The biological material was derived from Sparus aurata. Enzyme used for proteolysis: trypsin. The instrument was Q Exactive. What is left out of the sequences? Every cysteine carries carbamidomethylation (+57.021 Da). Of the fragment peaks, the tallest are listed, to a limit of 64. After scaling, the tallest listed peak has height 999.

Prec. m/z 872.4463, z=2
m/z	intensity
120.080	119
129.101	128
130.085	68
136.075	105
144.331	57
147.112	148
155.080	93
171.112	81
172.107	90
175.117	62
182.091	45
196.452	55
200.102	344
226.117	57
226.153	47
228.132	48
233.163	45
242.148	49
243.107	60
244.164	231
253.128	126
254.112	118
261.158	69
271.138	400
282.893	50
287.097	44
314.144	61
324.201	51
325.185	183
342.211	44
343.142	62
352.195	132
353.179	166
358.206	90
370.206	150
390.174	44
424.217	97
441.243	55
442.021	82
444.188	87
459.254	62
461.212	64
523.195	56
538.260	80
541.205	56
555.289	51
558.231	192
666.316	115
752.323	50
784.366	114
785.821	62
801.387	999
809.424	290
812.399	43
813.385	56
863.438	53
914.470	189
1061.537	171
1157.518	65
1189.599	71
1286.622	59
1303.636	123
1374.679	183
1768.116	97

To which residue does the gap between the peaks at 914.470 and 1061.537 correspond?
The gap is 147.067, which matches phenylalanine (F), residue mass 147.068.

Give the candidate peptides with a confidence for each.
- QAAVANQFIPMNTNPK | secure

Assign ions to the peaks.
y7 at 801.387; b3 at 271.138; b2 at 200.102; y2 at 244.164; internal-PMNTN at 558.231; y8 at 914.470; y12 at 1374.679; y9 at 1061.537; b4-NH3 at 353.179; b4 at 370.206; y1 at 147.112; b4-H2O at 352.195; y1-H2O at 129.101; b3-H2O at 253.128; y11 at 1303.636; F immonium at 120.080; b3-NH3 at 254.112; b7-NH3 at 666.316; y7-NH3 at 784.366; b5-NH3 at 424.217; y3 at 358.206; a2 at 172.107; internal-PMNT at 444.188; internal-AV at 171.112; b6-NH3 at 538.260; y10 at 1189.599; internal-FI at 261.158; y1-NH3 at 130.085; internal-ANQF at 461.212; y4 at 459.254; internal-PMN at 343.142; internal-ANQ at 314.144; internal-NQ at 243.107; y11-NH3 at 1286.622; b8-NH3 at 813.385; b5 at 441.243; precursor-H2O++ at 863.438; b6 at 555.289; internal-AAV at 242.148; y2-H2O at 226.153; b2-H2O at 182.091; internal-FI-CO at 233.163; internal-NQF at 390.174; a4 at 342.211; b8-H2O at 812.399

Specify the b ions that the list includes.
b2, b3, b4, b5 and b6.